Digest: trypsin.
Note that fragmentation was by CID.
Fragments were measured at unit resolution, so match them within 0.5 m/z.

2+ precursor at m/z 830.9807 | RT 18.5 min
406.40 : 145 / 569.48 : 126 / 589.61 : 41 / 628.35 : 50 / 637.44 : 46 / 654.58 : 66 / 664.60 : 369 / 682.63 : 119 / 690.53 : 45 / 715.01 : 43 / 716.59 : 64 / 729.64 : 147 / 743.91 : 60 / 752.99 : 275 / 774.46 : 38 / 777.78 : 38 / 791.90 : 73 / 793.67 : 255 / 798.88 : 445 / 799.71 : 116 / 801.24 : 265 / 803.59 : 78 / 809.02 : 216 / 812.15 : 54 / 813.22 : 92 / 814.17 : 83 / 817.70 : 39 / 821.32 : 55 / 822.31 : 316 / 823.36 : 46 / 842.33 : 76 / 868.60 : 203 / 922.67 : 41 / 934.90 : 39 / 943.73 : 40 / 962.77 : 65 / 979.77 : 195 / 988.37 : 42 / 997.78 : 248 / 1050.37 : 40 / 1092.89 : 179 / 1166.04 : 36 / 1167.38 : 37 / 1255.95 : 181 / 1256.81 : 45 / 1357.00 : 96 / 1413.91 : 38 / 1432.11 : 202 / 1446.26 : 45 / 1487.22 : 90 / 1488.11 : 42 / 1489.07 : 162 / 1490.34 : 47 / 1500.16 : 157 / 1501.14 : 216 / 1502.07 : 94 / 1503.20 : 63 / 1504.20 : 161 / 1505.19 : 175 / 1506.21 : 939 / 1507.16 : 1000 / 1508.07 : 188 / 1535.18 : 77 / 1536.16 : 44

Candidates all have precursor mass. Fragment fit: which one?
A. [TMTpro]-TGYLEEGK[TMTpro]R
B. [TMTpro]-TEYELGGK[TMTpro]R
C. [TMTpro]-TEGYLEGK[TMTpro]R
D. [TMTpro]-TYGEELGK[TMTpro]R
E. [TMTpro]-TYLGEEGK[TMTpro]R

Candidate E: [TMTpro]-TYLGEEGK[TMTpro]R. Matching b and y ions: 10 for A, 7 for B, 9 for C, 10 for D and 14 for E.

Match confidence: 99%
Peaks accounted for:
664.60,y3
793.67,y4
922.67,y5
979.77,y6
1092.89,y7
1255.95,y8
406.40,b1
569.48,b2
682.63,b3
868.60,b5
997.78,b6
589.61,y2-H2O
962.77,y6-NH3
654.58,a3
822.31,precursor-H2O++
1256.81,y8 iso1